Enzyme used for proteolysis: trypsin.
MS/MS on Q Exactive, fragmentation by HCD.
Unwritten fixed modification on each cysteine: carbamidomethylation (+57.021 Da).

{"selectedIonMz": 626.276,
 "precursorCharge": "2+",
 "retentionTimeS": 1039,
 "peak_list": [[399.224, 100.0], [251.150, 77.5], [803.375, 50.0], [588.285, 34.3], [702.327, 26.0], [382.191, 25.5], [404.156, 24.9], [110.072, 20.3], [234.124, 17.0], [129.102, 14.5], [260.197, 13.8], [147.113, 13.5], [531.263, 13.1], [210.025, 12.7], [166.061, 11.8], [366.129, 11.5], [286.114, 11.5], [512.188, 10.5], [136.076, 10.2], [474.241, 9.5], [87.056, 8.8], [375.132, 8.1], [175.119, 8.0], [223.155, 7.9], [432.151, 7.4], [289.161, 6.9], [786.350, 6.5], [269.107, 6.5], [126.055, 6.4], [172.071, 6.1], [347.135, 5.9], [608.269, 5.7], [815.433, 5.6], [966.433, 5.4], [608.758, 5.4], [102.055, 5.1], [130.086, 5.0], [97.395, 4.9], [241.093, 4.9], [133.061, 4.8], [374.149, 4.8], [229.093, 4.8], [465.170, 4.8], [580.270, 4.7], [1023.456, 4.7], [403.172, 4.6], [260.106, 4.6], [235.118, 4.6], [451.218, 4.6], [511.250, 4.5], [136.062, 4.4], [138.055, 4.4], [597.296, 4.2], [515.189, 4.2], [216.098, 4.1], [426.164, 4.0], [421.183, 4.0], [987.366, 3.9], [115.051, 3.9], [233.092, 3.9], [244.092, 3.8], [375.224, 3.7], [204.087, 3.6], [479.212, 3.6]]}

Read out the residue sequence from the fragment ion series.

A precursor at m/z 626.276 with charge 2+ means a neutral mass of 1250.537 Da.

y ladder (C-terminus first), start = water + proton (19.018):
y1 175.119: +156.101 = R
y 289.161: +114.042 = a gap consistent with N, or G + G
y 474.241: +185.080 = possibly A + N, or G + Q
y 531.263: +57.022 = G
y 588.285: +57.022 = G
y 702.327: +114.042 = N
y 803.375: +101.048 = T
y 966.433: +163.058 = Y
y 1023.456: +57.023 = G
Delta (MH+ - last y): 228.09 = possibly M + P, or N + N

For the b series, read from the N-terminus and start from a proton (1.007):
b 115.051: +114.044 = a gap consistent with N, or G + G
b 229.093: +114.042 = N
b 286.114: +57.021 = G

Together the steps give [gap 114.044]NGYTNGG[gap 185.080][gap 114.042]R, with each open stretch written as its mass.

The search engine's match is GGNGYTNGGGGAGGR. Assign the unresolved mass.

GG weighs 114.043, for the gap of 114.044.
GGA weighs 185.080, for the gap of 185.080.
GG weighs 114.043, for the gap of 114.042.
The whole peptide comes to 1250.539 Da, against 1250.537 measured.

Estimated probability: 99%
Matched peaks: {"y1": 175.12, "y3": 289.16, "y6": 474.24, "y7": 531.26, "y8": 588.29, "y9": 702.33, "y10": 803.38, "y11": 966.43, "y12": 1023.46, "b2": 115.05, "b3": 229.09, "b4": 286.11, "y10-NH3": 786.35, "b5-NH3": 432.15, "a2": 87.06, "internal GGG": 172.07, "imm. Y": 136.08}